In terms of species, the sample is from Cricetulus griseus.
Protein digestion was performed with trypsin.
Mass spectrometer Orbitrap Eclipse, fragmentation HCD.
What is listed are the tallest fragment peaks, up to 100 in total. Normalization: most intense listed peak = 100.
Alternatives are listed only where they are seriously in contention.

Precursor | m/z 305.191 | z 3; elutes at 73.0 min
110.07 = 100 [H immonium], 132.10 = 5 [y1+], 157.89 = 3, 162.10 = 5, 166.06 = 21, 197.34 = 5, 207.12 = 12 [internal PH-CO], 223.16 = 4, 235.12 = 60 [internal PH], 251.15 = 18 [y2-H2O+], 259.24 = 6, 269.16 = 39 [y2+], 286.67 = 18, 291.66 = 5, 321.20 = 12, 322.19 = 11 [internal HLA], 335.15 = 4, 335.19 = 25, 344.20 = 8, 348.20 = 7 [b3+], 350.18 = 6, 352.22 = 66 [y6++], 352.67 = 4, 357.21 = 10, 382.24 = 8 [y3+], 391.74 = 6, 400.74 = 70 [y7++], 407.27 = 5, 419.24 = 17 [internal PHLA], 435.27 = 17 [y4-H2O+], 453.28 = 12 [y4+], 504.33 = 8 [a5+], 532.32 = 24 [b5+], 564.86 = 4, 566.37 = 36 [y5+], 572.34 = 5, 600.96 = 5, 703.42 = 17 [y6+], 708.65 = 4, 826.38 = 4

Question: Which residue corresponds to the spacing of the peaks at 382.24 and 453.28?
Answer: It works out to 71.04, which fits alanine (A) (residue mass 71.04).

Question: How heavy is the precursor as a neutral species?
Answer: 912.551 Da. Working: subtract the proton mass 1.00728 from the m/z, then multiply by 3.

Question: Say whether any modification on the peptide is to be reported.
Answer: No, nothing to report.

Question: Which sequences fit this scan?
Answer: IPHLAIHL
Assignment confidence: 0.99
Lower-ranked matches: none close

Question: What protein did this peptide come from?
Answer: Aspartyl aminopeptidase (Dnpep, A0A9J7F7L7), residues 164 to 171.

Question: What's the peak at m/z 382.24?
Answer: m/z 382.24 represents y3+, namely the last 3 residues (IHL), charge 1+.